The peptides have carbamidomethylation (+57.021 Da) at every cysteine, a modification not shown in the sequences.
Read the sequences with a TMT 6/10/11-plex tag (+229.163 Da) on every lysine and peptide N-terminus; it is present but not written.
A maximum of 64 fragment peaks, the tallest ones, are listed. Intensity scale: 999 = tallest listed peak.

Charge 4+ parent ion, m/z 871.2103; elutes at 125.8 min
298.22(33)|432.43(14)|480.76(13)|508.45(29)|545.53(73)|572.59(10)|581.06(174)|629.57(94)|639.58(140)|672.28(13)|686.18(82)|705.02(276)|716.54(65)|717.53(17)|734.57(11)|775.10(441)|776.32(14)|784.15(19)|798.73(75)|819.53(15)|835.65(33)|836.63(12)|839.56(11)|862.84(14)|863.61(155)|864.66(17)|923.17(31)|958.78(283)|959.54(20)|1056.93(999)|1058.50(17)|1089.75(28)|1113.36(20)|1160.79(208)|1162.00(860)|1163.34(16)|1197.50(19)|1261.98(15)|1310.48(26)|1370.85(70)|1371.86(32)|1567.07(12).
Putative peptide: VTGTQFPEAPLPVPCNPNDVSHGYVTVK (very likely)
Formula: C151[13C]8H247N37[15N]2O46S | Error: +0.1 ppm | Share of listed intensity explained: 93% | Bonds covered: 7 of 27 | Order taken from the database: V1-Q5, P7-E8, P12-V13, P14-K28
Peak labels: b_8++ at 545.53, b_9++ at 581.06, b_10++ at 629.57, y_15+++ at 639.58, b_11++ at 686.18, y_17+++ at 705.02, b_5+ at 716.54, b_5+ 13C at 717.53, y_19+++ at 775.10, y_20+++ at 798.73, a_6+ at 835.65, b_6+ at 863.61, b_6+ 13C at 864.66, y_23+++ at 923.17, y_15++ at 958.78, y_17++ at 1056.93, b_8+ at 1089.75, y_18++ at 1113.36, b_9+ at 1160.79, y_19++ at 1162.00, y_22++ at 1310.48, b_11+ at 1370.85, b_11+ 13C at 1371.86

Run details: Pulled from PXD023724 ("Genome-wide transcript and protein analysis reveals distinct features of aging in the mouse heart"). Species sampled: Mus musculus. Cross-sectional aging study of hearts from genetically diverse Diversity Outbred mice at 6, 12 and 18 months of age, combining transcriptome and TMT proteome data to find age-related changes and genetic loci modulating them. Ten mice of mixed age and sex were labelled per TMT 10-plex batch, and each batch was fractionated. Sample conditions: strain: Diversity Outbred; material: heart; mixed in run: 10 mice of ages 6, 12 and 18 months, both sexes. The protease used was trypsin. MS/MS on Orbitrap Fusion, fragmentation by CID. Fragments were measured at unit resolution, so match them within 0.5 m/z.